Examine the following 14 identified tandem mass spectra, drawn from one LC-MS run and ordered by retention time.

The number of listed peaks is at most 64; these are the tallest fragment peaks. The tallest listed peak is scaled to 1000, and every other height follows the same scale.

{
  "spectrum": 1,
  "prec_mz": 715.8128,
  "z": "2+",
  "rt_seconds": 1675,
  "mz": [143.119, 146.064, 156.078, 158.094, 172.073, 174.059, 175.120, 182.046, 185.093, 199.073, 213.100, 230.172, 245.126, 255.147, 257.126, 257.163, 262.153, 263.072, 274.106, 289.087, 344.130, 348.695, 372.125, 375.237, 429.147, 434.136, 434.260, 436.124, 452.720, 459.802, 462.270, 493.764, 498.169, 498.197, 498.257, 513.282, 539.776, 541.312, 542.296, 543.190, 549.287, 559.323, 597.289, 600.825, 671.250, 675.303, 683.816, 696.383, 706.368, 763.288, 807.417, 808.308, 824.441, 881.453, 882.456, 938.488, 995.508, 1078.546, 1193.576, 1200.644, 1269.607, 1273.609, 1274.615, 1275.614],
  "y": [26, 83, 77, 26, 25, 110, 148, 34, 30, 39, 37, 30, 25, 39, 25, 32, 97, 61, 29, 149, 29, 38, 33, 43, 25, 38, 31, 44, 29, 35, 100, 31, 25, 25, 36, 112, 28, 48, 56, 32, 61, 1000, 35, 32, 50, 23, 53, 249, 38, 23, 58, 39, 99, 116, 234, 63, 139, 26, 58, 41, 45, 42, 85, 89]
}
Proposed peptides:
* [Acetyl]-MDM[Oxidation]GNQHPSISR (prob. 90%)
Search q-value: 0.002
Order not fixed by the main ion series: none
Fragment matches: 146.064 is a1, 158.094 is y1-17, 172.073 is int GN, 174.059 is b1, 175.120 is y1, 185.093 is int PS, 245.126 is y2-17, 262.153 is y2, 263.072 is int DM[Oxidation], 289.087 is b2, 348.695 is y6^2, 372.125 is b3-64, 375.237 is y3, 429.147 is b4-64, 434.136 is int DM[Oxidation]GN, 436.124 is b3, 462.270 is y4, 498.257 is y9^2, 541.312 is y5-18, 542.296 is y5-17, 543.190 is b5-64, 559.323 is y5, 671.250 is b6-64, 683.816 is parent-64^2, 696.383 is y6, 807.417 is y7-17, 808.308 is b7-64, 824.441 is y7, 938.488 is y8, 995.508 is y9, 1078.546 is y10-64, 1193.576 is y11-64

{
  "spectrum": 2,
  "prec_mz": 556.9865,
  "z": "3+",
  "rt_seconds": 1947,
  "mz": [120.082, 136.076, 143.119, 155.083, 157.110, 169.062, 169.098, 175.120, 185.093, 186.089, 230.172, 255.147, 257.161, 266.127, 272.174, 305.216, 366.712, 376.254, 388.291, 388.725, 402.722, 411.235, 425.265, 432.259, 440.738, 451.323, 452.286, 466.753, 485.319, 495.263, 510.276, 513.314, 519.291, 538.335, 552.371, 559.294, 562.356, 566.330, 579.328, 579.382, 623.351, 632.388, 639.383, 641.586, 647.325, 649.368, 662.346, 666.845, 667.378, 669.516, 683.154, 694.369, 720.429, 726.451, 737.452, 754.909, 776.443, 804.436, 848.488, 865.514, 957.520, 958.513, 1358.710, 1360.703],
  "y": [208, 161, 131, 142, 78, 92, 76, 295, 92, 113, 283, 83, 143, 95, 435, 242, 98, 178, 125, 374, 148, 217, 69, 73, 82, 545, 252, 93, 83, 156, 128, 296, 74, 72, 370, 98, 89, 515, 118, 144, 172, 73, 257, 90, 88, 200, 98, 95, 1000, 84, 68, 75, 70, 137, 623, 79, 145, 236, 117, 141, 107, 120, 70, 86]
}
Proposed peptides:
* [TMTpro]-FNTHQGQTK[TMTpro] (prob. 99%)
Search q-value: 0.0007
Order not fixed by the main ion series: none
Fragment matches: 120.082 is immonium F, 186.089 is int QG, 266.127 is int HQ, 305.216 is tag ion, 402.722 is b4^2, 451.323 is y1, 452.286 is b1, 466.753 is b5^2, 495.263 is b6^2, 538.335 is a2, 552.371 is y2, 559.294 is b7^2, 566.330 is b2, 639.383 is a3, 649.368 is b3-18, 667.378 is b3, 720.429 is y4-17, 737.452 is y4, 776.443 is a4, 804.436 is b4, 848.488 is y5-17, 865.514 is y5

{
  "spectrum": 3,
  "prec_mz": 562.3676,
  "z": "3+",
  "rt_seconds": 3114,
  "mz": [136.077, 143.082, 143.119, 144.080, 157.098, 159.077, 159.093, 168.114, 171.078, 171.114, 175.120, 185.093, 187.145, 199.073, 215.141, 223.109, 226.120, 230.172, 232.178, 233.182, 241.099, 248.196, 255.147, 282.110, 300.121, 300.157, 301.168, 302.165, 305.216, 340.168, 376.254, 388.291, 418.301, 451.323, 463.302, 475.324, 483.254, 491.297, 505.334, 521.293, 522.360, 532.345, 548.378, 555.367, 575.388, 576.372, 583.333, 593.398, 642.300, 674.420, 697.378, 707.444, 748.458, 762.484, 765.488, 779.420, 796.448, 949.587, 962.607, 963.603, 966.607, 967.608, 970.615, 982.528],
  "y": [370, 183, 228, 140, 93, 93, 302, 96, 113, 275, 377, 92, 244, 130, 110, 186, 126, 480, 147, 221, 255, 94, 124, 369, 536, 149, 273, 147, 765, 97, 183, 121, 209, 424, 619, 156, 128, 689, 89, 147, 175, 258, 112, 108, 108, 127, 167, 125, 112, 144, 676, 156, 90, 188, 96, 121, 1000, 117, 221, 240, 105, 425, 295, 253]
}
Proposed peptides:
* [TMTpro]-AVTPEK[TMTpro]K[TMTpro] (prob. 90%)
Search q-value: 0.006
Order not fixed by the main ion series: P4-K6
Fragment matches: 305.216 is tag ion, 376.254 is b1, 451.323 is y1, 475.324 is b2, 548.378 is a3, 555.367 is y4^2, 576.372 is b3

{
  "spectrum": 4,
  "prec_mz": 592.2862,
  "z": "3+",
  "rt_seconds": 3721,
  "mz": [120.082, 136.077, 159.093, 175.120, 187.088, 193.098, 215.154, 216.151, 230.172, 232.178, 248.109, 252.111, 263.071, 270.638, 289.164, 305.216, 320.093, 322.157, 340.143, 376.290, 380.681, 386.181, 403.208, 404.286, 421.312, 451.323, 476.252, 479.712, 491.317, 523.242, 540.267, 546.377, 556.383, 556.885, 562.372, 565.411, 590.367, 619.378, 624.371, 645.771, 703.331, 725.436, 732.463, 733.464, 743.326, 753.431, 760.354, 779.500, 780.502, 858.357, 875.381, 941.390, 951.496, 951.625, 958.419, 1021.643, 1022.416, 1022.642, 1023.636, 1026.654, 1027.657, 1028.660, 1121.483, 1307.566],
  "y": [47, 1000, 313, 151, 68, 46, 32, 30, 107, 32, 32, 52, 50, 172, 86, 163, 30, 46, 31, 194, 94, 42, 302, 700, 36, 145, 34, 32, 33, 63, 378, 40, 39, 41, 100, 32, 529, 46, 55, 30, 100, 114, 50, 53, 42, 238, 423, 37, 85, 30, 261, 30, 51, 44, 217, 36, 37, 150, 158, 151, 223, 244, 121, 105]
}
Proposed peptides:
* [TMTpro]-VWYM[Oxidation]DGYHNNR (prob. 99%)
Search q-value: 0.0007
Order not fixed by the main ion series: none
Fragment matches: 136.077 is immonium Y, 159.093 is immonium W, 175.120 is y1, 252.111 is int HN, 263.071 is int M[Oxidation]D, 270.638 is y4^2, 289.164 is y2, 305.216 is tag ion, 320.093 is int M[Oxidation]DG, 376.290 is a1, 380.681 is y6^2, 386.181 is y3-17, 403.208 is y3, 404.286 is b1, 523.242 is y4-17, 540.267 is y4, 562.372 is a2, 590.367 is b2, 703.331 is y5, 725.436 is a3, 743.326 is y6-17, 753.431 is b3, 760.354 is y6, 858.357 is y7-17, 875.381 is y7, 951.496 is b5-64, 958.419 is y8-64, 1022.416 is y8, 1121.483 is y9-64, 1307.566 is y10-64

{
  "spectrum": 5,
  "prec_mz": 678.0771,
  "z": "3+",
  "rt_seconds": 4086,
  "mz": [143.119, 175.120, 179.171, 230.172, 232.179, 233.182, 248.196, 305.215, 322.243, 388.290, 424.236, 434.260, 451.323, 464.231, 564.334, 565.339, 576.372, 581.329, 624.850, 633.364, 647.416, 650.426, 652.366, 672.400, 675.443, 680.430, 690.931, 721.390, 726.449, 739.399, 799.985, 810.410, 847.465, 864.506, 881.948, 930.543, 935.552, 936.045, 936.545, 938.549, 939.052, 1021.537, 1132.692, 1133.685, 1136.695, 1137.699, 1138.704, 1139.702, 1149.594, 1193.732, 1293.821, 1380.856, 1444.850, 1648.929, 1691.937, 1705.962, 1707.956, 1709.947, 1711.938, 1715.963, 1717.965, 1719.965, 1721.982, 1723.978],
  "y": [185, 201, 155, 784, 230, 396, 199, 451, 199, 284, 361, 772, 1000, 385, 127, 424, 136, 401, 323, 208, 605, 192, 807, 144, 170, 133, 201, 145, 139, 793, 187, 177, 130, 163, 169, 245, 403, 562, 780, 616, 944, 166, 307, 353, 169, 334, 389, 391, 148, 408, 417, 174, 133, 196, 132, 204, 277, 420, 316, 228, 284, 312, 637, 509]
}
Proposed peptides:
* [TMTpro]-EFASPGQQK[TMTpro]K[TMTpro] (prob. 99%)
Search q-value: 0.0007
Order not fixed by the main ion series: P5-Q7
Fragment matches: 305.215 is tag ion, 434.260 is b1, 451.323 is y1, 581.329 is b2, 647.416 is y6^2, 652.366 is b3, 672.400 is parent-17^3, 690.931 is y7^2, 721.390 is b4-18, 726.449 is y8^2, 739.399 is b4, 799.985 is y9^2, 1021.537 is b7, 1149.594 is b8, 1293.821 is y6, 1380.856 is y7

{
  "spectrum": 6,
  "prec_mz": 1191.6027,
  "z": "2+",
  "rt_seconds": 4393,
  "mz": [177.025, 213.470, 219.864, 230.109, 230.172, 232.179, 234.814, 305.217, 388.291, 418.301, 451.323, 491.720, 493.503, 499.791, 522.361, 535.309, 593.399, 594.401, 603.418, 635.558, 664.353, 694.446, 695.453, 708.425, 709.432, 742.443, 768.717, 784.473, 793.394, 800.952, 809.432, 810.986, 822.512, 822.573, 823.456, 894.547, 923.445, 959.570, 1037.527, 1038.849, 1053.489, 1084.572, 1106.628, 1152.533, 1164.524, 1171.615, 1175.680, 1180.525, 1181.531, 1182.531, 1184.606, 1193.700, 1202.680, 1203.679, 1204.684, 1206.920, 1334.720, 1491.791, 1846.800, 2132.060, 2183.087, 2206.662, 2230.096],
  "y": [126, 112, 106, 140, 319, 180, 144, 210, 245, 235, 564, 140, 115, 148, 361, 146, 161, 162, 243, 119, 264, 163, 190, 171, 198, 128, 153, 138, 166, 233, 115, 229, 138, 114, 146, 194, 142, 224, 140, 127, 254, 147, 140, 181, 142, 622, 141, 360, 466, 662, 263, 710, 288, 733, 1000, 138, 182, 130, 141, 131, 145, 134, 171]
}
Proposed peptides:
* [TMTpro]-TEEEEEEPPDAQTAAK[TMTpro] (prob. 99%)
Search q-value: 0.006
Order not fixed by the main ion series: T1-E2, P8-A11
Fragment matches: 305.217 is tag ion, 451.323 is y1, 522.361 is y2, 535.309 is b2, 593.399 is y3, 664.353 is b3, 694.446 is y4, 793.394 is b4, 822.512 is y5, 1152.533 is a7, 1180.525 is b7, 1181.531 is b7 iso1, 1182.531 is b7 iso2, 1202.680 is y9

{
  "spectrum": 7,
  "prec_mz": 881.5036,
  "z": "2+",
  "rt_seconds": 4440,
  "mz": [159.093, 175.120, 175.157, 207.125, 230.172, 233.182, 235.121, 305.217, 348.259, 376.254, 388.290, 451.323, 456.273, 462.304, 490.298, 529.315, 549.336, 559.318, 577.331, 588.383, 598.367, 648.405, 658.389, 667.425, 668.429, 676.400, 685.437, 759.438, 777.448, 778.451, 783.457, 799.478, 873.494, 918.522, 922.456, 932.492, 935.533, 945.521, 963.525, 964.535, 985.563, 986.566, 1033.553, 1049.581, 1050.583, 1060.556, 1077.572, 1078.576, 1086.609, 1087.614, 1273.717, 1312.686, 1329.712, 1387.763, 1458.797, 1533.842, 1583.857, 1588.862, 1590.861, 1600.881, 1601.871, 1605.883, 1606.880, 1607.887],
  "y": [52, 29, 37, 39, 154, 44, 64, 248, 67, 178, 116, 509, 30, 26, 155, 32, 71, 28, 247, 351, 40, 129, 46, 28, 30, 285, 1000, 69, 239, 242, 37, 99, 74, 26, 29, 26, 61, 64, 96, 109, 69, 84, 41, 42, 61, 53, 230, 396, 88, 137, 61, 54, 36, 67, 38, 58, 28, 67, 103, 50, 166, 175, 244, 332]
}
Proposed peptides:
* [TMTpro]-ANSVTWNPHK[TMTpro] (prob. 99%)
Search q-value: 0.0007
Order not fixed by the main ion series: none
Fragment matches: 159.093 is immonium W, 207.125 is int PH-28, 235.121 is int PH, 305.217 is tag ion, 348.259 is a1, 376.254 is b1, 451.323 is y1, 462.304 is a2, 490.298 is b2, 549.336 is a3, 559.318 is b3-18, 577.331 is b3, 588.383 is y2, 648.405 is a4, 658.389 is b4-18, 667.425 is y3-18, 676.400 is b4, 685.437 is y3, 759.438 is b5-18, 777.448 is b5, 778.451 is b5 iso1, 799.478 is y4, 935.533 is a6, 945.521 is b6-18, 963.525 is b6, 964.535 is b6 iso1, 985.563 is y5, 986.566 is y5 iso1, 1049.581 is a7, 1077.572 is b7, 1086.609 is y6

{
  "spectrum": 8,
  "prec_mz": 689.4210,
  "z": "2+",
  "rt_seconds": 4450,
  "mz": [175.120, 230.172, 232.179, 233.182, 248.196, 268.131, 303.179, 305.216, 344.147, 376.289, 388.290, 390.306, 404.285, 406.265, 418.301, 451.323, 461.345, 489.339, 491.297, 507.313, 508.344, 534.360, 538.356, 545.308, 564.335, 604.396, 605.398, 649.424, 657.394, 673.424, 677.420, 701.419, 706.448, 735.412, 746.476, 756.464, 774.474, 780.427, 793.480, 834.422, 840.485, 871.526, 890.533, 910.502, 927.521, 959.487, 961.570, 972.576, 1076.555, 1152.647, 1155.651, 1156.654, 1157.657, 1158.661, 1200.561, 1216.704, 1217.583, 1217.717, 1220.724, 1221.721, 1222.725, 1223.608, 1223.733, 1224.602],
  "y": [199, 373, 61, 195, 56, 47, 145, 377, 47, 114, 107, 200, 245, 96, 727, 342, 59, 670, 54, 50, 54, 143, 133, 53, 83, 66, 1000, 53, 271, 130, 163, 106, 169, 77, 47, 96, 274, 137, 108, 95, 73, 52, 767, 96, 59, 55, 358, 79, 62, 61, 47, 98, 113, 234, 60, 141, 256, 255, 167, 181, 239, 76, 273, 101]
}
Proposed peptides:
* [TMTpro]-TTGLYSK[TMTpro] (prob. 90%)
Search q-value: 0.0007
Order not fixed by the main ion series: none
Fragment matches: 305.216 is tag ion, 406.265 is b1, 451.323 is y1, 507.313 is b2, 538.356 is y2, 564.335 is b3, 649.424 is a4, 677.420 is b4, 701.419 is y3, 840.485 is b5, 871.526 is y5, 927.521 is b6, 972.576 is y6
Another precursor seems to contribute: [TMTpro]-LAPSTPGK[TMTpro], charge 2, m/z 689.94; its peaks: 489.339 is b2, 508.344 is y2, 605.398 is y3, 673.424 is b4, 706.448 is y4, 774.474 is b5, 793.480 is y5, 890.533 is y6, 961.570 is y7

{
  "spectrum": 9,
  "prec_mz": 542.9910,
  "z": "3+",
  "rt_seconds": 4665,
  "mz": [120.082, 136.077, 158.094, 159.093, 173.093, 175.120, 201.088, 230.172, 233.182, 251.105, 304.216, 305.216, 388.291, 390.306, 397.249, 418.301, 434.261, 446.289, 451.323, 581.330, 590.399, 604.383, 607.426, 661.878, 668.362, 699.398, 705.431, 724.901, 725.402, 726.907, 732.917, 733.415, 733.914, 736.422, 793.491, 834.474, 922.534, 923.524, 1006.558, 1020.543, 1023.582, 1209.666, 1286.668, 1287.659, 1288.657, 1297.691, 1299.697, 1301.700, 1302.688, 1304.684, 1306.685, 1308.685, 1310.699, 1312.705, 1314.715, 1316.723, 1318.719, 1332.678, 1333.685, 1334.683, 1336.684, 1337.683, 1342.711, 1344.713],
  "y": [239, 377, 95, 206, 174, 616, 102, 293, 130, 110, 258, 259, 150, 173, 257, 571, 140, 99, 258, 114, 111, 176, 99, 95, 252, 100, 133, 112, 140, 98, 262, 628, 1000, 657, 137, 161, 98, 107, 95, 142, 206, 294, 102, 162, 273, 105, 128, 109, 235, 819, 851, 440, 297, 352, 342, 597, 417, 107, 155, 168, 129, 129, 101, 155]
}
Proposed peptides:
* [TMTpro]-LWTEGEK[TMTpro]R (prob. 99%)
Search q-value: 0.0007
Order not fixed by the main ion series: G5-E6
Fragment matches: 158.094 is y1-17, 159.093 is immonium W, 175.120 is y1, 304.216 is y2^2, 305.216 is tag ion, 390.306 is a1, 397.249 is y4^2, 418.301 is b1, 590.399 is y2-17, 604.383 is b2, 607.426 is y2, 705.431 is b3, 793.491 is y4, 834.474 is b4, 922.534 is y5, 1006.558 is y6-17, 1020.543 is b6, 1023.582 is y6, 1209.666 is y7

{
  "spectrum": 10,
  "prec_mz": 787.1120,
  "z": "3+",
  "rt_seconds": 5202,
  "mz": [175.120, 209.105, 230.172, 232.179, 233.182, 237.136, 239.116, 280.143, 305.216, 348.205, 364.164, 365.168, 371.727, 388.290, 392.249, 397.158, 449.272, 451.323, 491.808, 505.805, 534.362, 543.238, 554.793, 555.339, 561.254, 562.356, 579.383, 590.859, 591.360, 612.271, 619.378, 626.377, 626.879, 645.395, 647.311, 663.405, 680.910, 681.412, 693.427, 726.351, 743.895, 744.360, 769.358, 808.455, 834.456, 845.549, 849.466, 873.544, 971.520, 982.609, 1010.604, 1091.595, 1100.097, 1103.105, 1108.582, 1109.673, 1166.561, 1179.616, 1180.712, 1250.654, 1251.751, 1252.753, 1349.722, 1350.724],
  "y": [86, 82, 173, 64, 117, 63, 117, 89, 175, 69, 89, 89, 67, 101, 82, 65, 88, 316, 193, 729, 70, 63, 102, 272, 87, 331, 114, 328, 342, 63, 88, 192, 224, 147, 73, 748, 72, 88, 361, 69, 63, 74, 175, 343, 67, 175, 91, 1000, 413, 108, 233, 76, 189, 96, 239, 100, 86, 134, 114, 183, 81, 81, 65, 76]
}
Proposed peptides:
* [TMTpro]-SGLTPLHVAAHYDNQK[TMTpro] (prob. 99%)
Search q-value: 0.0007
Order not fixed by the main ion series: P5-L6
Fragment matches: 209.105 is int AH, 237.136 is int HV, 280.143 is int AAH, 305.216 is tag ion, 348.205 is int PLH, 392.249 is b1, 449.272 is b2, 451.323 is y1, 505.805 is b7^2, 534.362 is a3, 554.793 is y6^2, 555.339 is b8^2, 562.356 is b3, 579.383 is y2, 590.859 is b9^2, 591.360 is b9^2 iso1, 626.377 is b10^2, 626.879 is b10^2 iso1, 645.395 is b4-18, 663.405 is b4, 693.427 is y3, 743.895 is y10^2, 808.455 is y4, 845.549 is a6, 873.544 is b6, 971.520 is y5, 982.609 is a7, 1010.604 is b7, 1108.582 is y6, 1109.673 is b8, 1179.616 is y7, 1180.712 is b9, 1250.654 is y8, 1251.751 is b10, 1252.753 is b10 iso1, 1349.722 is y9, 1350.724 is y9 iso1

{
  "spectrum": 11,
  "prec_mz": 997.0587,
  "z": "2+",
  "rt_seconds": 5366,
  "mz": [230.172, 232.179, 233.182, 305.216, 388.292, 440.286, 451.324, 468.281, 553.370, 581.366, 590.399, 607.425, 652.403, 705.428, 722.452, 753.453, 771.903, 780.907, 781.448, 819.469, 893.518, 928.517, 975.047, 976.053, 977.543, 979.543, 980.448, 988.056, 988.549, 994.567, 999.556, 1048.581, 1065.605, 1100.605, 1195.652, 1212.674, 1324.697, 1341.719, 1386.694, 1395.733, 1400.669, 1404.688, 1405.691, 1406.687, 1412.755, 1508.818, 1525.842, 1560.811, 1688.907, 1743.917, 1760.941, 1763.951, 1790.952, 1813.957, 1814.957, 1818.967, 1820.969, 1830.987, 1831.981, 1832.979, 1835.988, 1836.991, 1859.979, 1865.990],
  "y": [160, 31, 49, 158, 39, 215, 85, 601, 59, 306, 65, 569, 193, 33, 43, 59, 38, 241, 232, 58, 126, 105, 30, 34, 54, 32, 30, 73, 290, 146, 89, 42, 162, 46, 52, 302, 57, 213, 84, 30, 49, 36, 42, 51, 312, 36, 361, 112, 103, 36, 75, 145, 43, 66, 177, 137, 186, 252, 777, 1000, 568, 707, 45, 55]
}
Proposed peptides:
* [TMTpro]-YLAEFATGNDRK[TMTpro] (prob. 99%)
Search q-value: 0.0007
Order not fixed by the main ion series: G8-N9
Fragment matches: 305.216 is tag ion, 440.286 is a1, 451.324 is y1, 468.281 is b1, 553.370 is a2, 581.366 is b2, 590.399 is y2-17, 607.425 is y2, 652.403 is b3, 705.428 is y3-17, 722.452 is y3, 753.453 is a4, 771.903 is b11^2, 781.448 is b4, 819.469 is y4-17, 893.518 is y5, 928.517 is b5, 977.543 is y6-17, 988.056 is parent-18^2, 988.549 is parent-17^2, 994.567 is y6, 999.556 is b6, 1048.581 is y7-17, 1065.605 is y7, 1100.605 is b7, 1195.652 is y8-17, 1212.674 is y8, 1324.697 is y9-17, 1341.719 is y9, 1386.694 is b10, 1395.733 is y10-17, 1412.755 is y10, 1508.818 is y11-17, 1525.842 is y11

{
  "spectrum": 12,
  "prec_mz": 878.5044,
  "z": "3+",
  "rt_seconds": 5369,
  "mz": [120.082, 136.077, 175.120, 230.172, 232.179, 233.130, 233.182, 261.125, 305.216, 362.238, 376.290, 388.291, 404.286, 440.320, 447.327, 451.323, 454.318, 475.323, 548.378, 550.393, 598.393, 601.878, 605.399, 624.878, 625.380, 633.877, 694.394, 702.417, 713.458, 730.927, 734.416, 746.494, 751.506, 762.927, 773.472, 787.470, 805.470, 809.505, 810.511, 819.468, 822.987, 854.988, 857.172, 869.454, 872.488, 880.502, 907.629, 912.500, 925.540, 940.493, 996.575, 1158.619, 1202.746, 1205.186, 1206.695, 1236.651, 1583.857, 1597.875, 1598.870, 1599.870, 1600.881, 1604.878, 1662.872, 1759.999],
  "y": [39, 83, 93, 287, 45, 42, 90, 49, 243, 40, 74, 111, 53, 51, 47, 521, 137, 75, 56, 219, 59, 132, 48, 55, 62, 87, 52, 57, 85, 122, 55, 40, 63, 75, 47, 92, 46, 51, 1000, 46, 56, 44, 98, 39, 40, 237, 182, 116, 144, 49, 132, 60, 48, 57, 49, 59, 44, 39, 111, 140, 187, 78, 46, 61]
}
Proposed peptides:
* [TMTpro]-GLK[TMTpro]PM[Oxidation]DSNGLADPYVK[TMTpro] (prob. 99%)
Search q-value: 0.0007
Order not fixed by the main ion series: P4-D6, S7-N8
Fragment matches: 136.077 is immonium Y, 233.130 is int PY-28, 261.125 is int PY, 305.216 is tag ion, 362.238 is b1, 447.327 is a2, 451.323 is y1, 454.318 is b3^2, 475.323 is b2, 550.393 is y2, 633.877 is b6^2, 713.458 is y3, 734.416 is b8^2, 762.927 is b9^2, 810.511 is y4, 819.468 is b10^2, 854.988 is b11^2, 857.172 is parent-64^3, 907.629 is b3, 912.500 is b12^2, 925.540 is y5, 996.575 is y6, 1202.746 is b6-64, 1662.872 is y13-64, 1759.999 is b12-64

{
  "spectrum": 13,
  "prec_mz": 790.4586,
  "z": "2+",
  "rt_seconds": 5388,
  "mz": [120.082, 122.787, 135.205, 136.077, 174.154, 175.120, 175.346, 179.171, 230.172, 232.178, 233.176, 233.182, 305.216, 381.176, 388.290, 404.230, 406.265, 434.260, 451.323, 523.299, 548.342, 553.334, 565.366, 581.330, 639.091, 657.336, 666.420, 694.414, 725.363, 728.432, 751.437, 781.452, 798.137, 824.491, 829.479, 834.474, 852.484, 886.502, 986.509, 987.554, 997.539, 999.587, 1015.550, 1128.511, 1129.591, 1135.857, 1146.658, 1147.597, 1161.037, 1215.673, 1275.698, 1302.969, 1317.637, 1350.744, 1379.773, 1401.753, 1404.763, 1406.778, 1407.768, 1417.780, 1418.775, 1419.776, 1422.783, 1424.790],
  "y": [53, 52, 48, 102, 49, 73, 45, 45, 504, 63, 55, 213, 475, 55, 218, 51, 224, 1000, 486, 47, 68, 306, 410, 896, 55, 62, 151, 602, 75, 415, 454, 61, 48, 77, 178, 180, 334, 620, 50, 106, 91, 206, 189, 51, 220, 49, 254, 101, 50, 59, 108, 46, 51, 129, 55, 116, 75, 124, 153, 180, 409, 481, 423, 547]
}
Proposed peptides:
* [TMTpro]-EFLGTYNK[TMTpro] (prob. 99%)
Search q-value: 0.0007
Order not fixed by the main ion series: none
Fragment matches: 120.082 is immonium F, 136.077 is immonium Y, 305.216 is tag ion, 406.265 is a1, 434.260 is b1, 451.323 is y1, 548.342 is y2-17, 553.334 is a2, 565.366 is y2, 581.330 is b2, 666.420 is a3, 694.414 is b3, 728.432 is y3, 751.437 is b4, 781.452 is parent-18^2, 824.491 is a5, 829.479 is y4, 834.474 is b5-18, 852.484 is b5, 886.502 is y5, 987.554 is a6, 997.539 is b6-18, 999.587 is y6, 1015.550 is b6, 1129.591 is b7, 1146.658 is y7

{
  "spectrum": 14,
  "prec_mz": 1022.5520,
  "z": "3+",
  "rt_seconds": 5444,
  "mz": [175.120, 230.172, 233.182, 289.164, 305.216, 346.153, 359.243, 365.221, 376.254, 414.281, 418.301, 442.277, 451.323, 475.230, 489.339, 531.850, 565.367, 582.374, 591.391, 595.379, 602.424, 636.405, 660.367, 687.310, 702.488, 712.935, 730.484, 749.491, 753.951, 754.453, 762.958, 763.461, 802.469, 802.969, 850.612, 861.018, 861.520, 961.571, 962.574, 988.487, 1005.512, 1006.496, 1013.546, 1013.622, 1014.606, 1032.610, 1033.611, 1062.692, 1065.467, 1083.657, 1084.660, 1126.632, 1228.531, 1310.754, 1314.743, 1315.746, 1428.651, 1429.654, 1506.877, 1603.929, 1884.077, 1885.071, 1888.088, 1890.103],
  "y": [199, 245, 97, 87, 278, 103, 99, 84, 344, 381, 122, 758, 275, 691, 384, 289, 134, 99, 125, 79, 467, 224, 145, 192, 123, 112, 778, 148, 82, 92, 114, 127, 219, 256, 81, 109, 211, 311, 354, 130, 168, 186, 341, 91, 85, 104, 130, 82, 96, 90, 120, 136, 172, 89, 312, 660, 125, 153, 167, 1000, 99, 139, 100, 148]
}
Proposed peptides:
* [TMTpro]-LK[TMTpro]PDTPYTITVYSQYPDGEGGR (prob. 99%)
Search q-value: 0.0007
Order not fixed by the main ion series: P3-D4, P6-T8, T10-V11, S13-Y15, P16-D17, G18-E19
Fragment matches: 175.120 is y1, 289.164 is y3, 305.216 is tag ion, 418.301 is b1, 475.230 is y5, 531.850 is b4^2, 582.374 is b5^2, 687.310 is y7, 753.951 is b8-18^2, 754.453 is b8-18^2 iso1, 762.958 is b8^2, 763.461 is b8^2 iso1, 850.612 is b2, 861.018 is b10-18^2, 861.520 is b10-18^2 iso1, 1062.692 is b4, 1065.467 is y10, 1228.531 is y11, 1428.651 is y13, 1429.654 is y13 iso1

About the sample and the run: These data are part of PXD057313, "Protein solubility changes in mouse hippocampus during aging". The sample material stems from Mus musculus. The study examines how protein solubility changes in the mouse hippocampus during aging, profiling soluble and insoluble protein fractions. Samples from different ages and fractions were labelled with 18-plex TMT, pooled, and fractionated by basic pH reverse phase chromatography, so each run holds all conditions. Hippocampal tissue fractions run on short gels, in-gel trypsin digestion, TMT18-plex labelling, pooled, basic pH RP fractionation, nano C18 90 min gradient LC-MS/MS on Orbitrap Exploris 480, data-dependent HCD. The sample: run type: fraction series; material: hippocampus; fraction: 8. Digestion was done with trypsin. Run on Orbitrap Exploris 480, fragmented with HCD.